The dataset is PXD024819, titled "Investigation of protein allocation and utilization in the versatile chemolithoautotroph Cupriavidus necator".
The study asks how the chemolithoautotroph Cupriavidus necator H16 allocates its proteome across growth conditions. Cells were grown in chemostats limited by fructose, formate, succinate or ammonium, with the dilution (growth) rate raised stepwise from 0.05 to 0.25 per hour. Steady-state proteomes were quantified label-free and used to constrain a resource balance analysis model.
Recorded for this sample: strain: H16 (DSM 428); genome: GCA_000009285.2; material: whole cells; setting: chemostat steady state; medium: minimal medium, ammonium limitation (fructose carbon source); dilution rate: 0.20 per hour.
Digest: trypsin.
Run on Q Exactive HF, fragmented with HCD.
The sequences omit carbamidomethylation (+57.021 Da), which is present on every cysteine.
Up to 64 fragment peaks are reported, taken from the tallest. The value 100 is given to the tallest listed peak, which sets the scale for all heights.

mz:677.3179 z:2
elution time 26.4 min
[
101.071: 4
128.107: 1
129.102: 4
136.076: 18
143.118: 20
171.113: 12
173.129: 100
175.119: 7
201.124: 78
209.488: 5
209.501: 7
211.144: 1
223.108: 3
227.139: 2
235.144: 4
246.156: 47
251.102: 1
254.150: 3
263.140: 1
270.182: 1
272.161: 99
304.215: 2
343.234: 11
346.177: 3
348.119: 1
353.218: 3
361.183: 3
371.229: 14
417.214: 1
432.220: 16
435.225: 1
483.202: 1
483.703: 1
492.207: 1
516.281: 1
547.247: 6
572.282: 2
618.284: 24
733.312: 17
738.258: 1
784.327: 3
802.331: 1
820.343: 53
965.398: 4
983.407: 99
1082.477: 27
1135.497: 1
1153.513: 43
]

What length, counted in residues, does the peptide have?
It contains 13 residues.

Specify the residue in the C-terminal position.
Residue: arginine (R).

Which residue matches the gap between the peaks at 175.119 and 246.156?
The residue mass of alanine (A) is 71.037, which matches the gap of 71.037.

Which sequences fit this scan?
TVAVYSDADADAR
Match confidence: 0.99

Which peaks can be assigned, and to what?
175.12: y1, 246.16: y2, 361.18: y3, 432.22: y4, 547.25: y5, 618.28: y6, 733.31: y7, 820.34: y8, 983.41: y9, 492.21: y9++, 1082.48: y10, 1153.51: y11, 201.12: b2, 272.16: b3, 371.23: b4, 802.33: y8-H2O, 965.40: y9-H2O, 483.20: y9-H2O++, 1135.50: y11-H2O, 254.15: b3-H2O, 353.22: b4-H2O, 516.28: b5-H2O, 173.13: a2, 343.23: a4, 143.12: internal VA-CO, 171.11: internal VA, 223.11: internal YS-CO, 235.14: internal VY-CO, 251.10: internal YS, 263.14: internal VY, 270.18: internal VAV, 136.08: Y immonium, 483.70: y9-H2O++ M+1